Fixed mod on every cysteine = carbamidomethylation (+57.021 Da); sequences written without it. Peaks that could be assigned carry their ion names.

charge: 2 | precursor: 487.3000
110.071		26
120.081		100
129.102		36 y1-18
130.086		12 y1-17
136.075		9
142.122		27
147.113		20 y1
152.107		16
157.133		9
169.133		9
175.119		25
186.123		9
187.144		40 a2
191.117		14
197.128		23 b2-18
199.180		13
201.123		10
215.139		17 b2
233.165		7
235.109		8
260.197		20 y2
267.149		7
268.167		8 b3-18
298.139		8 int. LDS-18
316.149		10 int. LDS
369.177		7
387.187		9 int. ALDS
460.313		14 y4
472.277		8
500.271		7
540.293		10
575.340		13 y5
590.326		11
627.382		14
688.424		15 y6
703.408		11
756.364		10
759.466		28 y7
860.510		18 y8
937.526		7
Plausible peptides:
- LTALDSLLK (0.99)
PTMs: none | Theoretical neutral mass: 972.5855 Da | Precursor error: -0.1 ppm | Explained intensity: 44% | From protein: Chromatin-remodeling ATPase INO80 (LOC118278060, A0A9R0DZ71) | Protein's organism: Spodoptera frugiperda | Order taken from the database: S6-L7

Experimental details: Organisms in this study: Spodoptera frugiperda and Trichoplusia ni. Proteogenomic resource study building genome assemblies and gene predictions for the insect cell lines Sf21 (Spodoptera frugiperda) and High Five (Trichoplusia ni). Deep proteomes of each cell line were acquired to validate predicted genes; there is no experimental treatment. Conditions of this sample: strain: Sf21; material: cells; extract: tryptic peptides, high pH reversed-phase prefractionated; method: MaxQuant Andromeda peak list, HCD FTMS. The enzyme used for digestion was trypsin. Fragments with a clear isotope pattern were recalculated as singly charged ions.